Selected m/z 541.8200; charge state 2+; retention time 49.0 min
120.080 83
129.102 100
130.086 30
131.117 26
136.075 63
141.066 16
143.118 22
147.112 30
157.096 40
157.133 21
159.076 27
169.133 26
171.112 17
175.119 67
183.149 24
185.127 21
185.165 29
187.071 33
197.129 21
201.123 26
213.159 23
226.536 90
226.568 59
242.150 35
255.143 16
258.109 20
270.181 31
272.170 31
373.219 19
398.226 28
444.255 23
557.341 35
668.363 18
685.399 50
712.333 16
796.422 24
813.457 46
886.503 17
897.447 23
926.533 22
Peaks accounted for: no assignments
Ranked matches: unknown
Precursor neutral mass: 1081.625 Da

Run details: Proteins run on SDS-PAGE (short or long migration), excised from a single band, with or without cysteine reduction/alkylation, trypsin digestion; Orbitrap Exploris 480 data-dependent acquisition. The proteins had been digested by trypsin. The peptide ions were fragmented by HCD; the mass spectrometer was Orbitrap Exploris 480.